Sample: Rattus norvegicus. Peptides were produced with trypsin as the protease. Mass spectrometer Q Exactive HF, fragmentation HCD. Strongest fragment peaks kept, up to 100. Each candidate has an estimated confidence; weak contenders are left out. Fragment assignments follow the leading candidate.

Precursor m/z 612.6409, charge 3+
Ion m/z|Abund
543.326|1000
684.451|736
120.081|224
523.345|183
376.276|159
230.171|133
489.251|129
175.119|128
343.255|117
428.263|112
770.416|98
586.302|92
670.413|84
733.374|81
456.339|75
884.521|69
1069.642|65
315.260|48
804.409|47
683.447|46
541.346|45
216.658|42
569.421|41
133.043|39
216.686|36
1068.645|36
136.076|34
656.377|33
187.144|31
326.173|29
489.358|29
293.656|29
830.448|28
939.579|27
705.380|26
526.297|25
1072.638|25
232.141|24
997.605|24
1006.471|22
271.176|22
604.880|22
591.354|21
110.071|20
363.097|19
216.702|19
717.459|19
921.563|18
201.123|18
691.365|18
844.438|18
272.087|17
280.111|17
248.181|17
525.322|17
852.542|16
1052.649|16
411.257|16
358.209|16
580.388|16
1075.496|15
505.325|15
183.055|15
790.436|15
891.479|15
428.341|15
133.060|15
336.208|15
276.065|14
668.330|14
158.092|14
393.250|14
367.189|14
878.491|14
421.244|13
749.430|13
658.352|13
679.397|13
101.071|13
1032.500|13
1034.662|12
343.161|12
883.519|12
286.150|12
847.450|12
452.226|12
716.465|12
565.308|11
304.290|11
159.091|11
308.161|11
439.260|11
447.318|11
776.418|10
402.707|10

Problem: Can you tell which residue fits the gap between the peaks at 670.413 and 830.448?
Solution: Between the peaks lies a gap of 160.035, matching cysteine (C) with carbamidomethylation, for which the residue mass is 160.031.

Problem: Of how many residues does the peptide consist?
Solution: Residue count: 12.

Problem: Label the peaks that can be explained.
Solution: 120.081 Imm-F | 133.043 Imm-C(cam) | 230.171 whole tag | 363.097 int SDC(+57.02) | 376.276 y1 | 489.251 b3 | 523.345 y2 | 586.302 b4 | 670.413 y3 | 705.380 a5 | 733.374 b5 | 776.418 a6 | 804.409 b6 | 830.448 y4 | 1006.471 b8 | 1032.500 y6

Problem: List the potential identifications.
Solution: (+229.16)-GSDPFASDC(+57.02)FFK(+229.16)
ID confidence: confident
Not ruled out: n/a

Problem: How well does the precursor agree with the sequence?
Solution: The calculated m/z equals 612.6395; accordingly, the error equals +2.3 ppm.

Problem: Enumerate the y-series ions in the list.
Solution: y1, y2, y3, y4 and y6.